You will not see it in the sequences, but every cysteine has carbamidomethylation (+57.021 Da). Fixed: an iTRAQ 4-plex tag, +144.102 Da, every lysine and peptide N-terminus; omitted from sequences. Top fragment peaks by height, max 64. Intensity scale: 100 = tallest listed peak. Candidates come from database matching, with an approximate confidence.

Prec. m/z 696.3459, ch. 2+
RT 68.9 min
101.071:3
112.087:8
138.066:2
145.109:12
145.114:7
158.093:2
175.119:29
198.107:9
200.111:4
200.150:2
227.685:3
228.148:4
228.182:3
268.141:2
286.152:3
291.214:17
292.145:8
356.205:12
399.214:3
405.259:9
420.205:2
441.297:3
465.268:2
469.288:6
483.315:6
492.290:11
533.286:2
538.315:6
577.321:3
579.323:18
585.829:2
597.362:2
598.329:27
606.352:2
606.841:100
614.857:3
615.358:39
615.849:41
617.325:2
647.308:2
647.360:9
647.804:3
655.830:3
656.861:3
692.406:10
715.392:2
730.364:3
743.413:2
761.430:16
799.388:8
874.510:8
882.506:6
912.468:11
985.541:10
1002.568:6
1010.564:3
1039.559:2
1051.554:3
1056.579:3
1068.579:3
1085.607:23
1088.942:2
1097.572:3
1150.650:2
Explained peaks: y1 at 291.214, y2 at 405.259, y3 at 492.290, y4 at 579.323, y5 at 692.406, b1 at 292.145, b2 at 420.205, b3 at 533.286, y6-98 at 761.430, y7-98 at 874.510, y8-98 at 1002.568, b2-64 at 356.205, b3-64 at 469.288, b5-98 at 715.392, precursor-98(2+) at 647.360, imm(Q) at 101.071, whole tag at 145.109
Rank 1: M[+15.9949]QIS[+79.9663]LSSNK
P(correct): 99%
Modified residues: oxidation on M1 and phosphorylation on S4
Calculated mass: 1390.6771 Da
Precursor mass error: +0.1 ppm
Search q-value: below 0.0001
From protein: Proteinase-activated receptor 2 (F2rl1, P55086)
Protein's organism: Mus musculus
Precursor neutral mass: 1390.677 Da
Order taken from the database: none

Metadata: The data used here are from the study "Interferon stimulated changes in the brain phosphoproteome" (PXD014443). Species of origin: Mus musculus. The study asks how type I interferon (IFN-α) changes protein phosphorylation in the brain. Primary mouse microglia and astrocytes were treated with IFN-α for 0, 5, 15 and 30 min, and cerebella of transgenic GIFN39 mice with brain-targeted IFN-α production were compared with wild-type mice. Conditions were multiplexed with isobaric labels, and peptides were split into phospho-enriched and non-phosphorylated populations with HILIC fractionation. Experimental condition: material: primary astrocytes; extract: singly phosphorylated peptides; fraction: 2. enzyme=trypsin. Instrument for these spectra: Q Exactive.